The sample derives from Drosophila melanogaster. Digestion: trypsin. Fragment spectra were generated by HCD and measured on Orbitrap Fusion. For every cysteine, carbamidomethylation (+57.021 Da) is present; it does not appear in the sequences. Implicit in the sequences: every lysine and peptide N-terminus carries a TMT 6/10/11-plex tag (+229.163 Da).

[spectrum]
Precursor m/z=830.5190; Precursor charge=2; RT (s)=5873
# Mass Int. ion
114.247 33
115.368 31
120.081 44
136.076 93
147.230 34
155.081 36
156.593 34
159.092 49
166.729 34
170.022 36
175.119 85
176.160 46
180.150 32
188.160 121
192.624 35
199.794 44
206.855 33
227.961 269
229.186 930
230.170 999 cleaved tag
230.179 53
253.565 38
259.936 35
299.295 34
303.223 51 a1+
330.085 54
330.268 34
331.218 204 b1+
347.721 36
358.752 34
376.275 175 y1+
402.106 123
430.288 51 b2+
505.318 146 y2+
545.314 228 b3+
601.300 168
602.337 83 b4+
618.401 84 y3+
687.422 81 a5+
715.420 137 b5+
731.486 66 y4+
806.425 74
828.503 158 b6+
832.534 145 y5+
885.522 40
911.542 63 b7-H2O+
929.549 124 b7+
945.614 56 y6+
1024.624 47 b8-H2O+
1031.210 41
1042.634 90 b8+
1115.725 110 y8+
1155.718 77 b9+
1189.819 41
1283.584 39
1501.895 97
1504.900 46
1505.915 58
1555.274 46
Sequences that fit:
1. TVDGLLTLIEK [secure]
PTMs: only the fixed ones
Molecular formula: C70[13C]8H136N14[15N]2O22
Calculated monoisotopic mass: 1659.0224 Da
Precursor mass error: +0.6 ppm
Explained intensity: 51%
Bond coverage: 10 of 10
From protein: Cullin-4A (Cul4, Q5BI50)
Protein positions: 253-263
Organism: Drosophila melanogaster
Observed mass: 1659.023 Da